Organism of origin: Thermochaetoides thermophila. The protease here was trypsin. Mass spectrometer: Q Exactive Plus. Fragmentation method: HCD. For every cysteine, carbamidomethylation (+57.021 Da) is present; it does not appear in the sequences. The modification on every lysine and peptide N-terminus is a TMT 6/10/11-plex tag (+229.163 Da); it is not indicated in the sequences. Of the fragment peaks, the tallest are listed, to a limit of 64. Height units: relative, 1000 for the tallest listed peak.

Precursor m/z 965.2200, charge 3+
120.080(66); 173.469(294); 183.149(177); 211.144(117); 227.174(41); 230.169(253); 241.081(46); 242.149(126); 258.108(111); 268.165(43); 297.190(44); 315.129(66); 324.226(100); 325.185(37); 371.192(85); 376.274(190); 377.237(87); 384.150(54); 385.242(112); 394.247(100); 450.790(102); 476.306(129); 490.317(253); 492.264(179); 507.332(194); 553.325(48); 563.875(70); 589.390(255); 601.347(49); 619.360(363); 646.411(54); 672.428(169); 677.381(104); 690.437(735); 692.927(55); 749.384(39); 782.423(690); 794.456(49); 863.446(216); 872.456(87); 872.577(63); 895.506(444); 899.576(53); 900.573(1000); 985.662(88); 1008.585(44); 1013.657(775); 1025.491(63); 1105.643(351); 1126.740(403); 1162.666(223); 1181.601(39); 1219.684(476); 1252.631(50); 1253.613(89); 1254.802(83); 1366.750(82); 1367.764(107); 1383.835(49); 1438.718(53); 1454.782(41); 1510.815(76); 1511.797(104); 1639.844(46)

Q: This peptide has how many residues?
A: 22 residues.

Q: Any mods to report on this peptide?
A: Negative.

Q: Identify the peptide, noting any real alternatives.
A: FVLTPIIIQEGSFGGPILYENK, 99%

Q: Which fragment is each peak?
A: 900.573 = b6; 1013.657 = b7; 690.437 = b4; 782.423 = y4; 1219.684 = y9; 895.506 = y5; 1126.740 = b8; 619.360 = y3; 1105.643 = y7; 589.390 = b3; 230.169 = tag ion; 490.317 = y2; 1162.666 = y8; 376.274 = y1; 183.149 = int. PI-CO; 672.428 = b4-H2O; 476.306 = b2; 242.149 = int. IQ; 211.144 = int. PI; 258.108 = int. QE; 1367.764 = y10 isotope; 324.226 = int. PII; 985.662 = a7; 377.237 = b1; 371.192 = int. IQE; 1254.802 = b9; 1366.750 = y10; 1510.815 = y12; 315.129 = int. QEG; 120.080 = Imm-F; 872.577 = a6; 1383.835 = b10; 601.347 = y3-H2O; 553.325 = y7++; 1639.844 = y13; 1008.585 = y6; 268.165 = int. GPI; 227.174 = int. II; 325.185 = int. GGPI
Probably mixed in: FDWAFEIDKDW (2+, m/z 965.49): 492.264 = b2; 677.381 = y3; 749.384 = b4; 1025.491 = b6; 1181.601 = y7; 1252.631 = y8; 1438.718 = y9